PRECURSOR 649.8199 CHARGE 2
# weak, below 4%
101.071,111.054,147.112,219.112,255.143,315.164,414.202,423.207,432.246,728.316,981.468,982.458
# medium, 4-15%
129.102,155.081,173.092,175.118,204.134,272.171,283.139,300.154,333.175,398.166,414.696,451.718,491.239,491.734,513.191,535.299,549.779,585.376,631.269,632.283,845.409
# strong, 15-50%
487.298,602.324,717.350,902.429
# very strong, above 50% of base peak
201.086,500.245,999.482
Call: AEVPGQDN[+0.9840]SKPR (99%)
Modifications: deamidation on N8
Molecular formula: C53H87N17O21
Theoretical neutral mass: 1297.6262 Da
Precursor error: -0.8 ppm
Backbone bonds with an ion: 9 of 11
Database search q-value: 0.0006
Labelled peaks: 101.071 Q immonium, 155.081 int. PG, 173.092 a2, 175.118 y1, 201.086 b2, 255.143 y2-NH3, 272.171 y2, 283.139 int. PGQ, 300.154 b3, 398.166 int. PGQD, 414.202 y7-H2O 2+, 414.696 y7-NH3 2+, 423.207 y7 2+, 451.718 y8 2+, 487.298 y4, 491.239 y9-H2O 2+, 491.734 y9-NH3 2+, 500.245 y9 2+, 513.191 int. PGQDN[+0.9840], 549.779 y10 2+, 602.324 y5, 717.350 y6, 845.409 y7, 902.429 y8, 981.468 y9-H2O, 982.458 y9-NH3, 999.482 y9

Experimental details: Protease used: trypsin. The instrument was Q Exactive Plus, and the fragmentation method was HCD.